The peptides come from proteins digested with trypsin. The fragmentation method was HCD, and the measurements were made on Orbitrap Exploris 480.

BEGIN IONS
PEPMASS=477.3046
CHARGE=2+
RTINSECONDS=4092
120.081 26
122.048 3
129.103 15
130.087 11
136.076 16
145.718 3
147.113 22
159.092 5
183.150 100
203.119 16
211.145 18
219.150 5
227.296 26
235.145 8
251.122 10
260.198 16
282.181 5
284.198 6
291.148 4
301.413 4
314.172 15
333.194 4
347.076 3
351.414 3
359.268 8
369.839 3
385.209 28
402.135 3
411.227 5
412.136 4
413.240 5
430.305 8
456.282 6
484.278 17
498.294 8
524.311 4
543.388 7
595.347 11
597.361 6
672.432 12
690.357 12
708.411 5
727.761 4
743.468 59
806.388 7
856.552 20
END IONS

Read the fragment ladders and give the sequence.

The precursor sits at m/z 477.3046 with charge 2+, so the neutral mass is 952.595 Da.

y ladder from the C-terminus, baseline water + proton = 19.018:
y1 147.113: +128.095 = K
y2 260.198: +113.085 = L/I
y3 359.268: +99.070 = V
y4 430.305: +71.037 = A
y5 543.388: +113.083 = L/I
y6 672.432: +129.044 = E
y7 743.468: +71.036 = A
y8 856.552: +113.084 = L/I
Delta mass, final y ion to intact peptide (MH+): 97.05 = P

b ions read from the N-terminal end; the starting point is a proton (1.007):
b2 211.145: +210.138 = a gap that fits L/I + P (order open)
b3 282.181: +71.036 = A
b4 411.227: +129.046 = E
b5 524.311: +113.084 = L/I
b6 595.347: +71.036 = A
MH+ minus water minus the last b ion: 340.24 = unidentified residues

It matches PIAELAVIK, which is 952.596 Da by calculation. The mass differences alone cannot distinguish L from I.

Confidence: 0.99
Matched peaks: a2 at 183.15, y7 at 743.47, internal AELA at 385.21, y1 at 147.11, y8 at 856.55, b2 at 211.15, y2 at 260.20, internal IAE at 314.17, y1-H2O at 129.10, y6 at 672.43, y1-NH3 at 130.09, b6 at 595.35, y3 at 359.27, y4 at 430.31, y5 at 543.39, internal LAV at 284.20, internal ELAV at 413.24, b3 at 282.18, b4 at 411.23, b5 at 524.31